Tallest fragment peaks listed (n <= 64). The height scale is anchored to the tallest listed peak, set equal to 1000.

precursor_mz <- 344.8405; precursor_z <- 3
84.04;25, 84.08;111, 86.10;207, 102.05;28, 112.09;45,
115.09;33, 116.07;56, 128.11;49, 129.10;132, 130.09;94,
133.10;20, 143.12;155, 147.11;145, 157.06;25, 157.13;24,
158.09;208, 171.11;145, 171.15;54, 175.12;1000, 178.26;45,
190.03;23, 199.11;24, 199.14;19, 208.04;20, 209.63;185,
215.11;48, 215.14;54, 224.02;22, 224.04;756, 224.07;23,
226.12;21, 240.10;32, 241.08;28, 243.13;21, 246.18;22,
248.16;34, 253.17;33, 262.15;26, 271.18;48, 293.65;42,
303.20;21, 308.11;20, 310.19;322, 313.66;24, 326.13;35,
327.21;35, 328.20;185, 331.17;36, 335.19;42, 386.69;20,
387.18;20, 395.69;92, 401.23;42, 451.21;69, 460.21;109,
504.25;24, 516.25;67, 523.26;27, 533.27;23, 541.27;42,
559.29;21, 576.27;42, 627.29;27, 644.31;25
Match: LEEQDSRR (prob. 0.99)
Modified residues: none
Mass error: +0.1 ppm
Backbone bonds with an ion: 6 of 7
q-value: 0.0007
Observed mass: 1031.500 Da
Order not shown by the fragments: S6-R7
Peak labels: 84.04: Imm-E-H2O; 86.10: Imm-L/I; 102.05: Imm-E; 112.09: Imm-R-NH3; 158.09: y1-NH3; 175.12: y1; 209.63: y3++; 215.14: a2; 243.13: b2; 331.17: y5++; 386.69: y6-H2O++; 387.18: y6-NH3++; 395.69: y6++; 401.23: y3-NH3; 451.21: y7-H2O++; 460.21: y7++; 516.25: y4-NH3; 533.27: y4; 644.31: y5-NH3

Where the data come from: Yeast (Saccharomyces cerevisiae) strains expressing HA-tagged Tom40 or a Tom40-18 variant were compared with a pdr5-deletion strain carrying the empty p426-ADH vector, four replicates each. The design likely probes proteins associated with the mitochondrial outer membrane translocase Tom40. Conditions of this sample: organism: Saccharomyces cerevisiae. Protease used: trypsin. Fragmentation | HCD.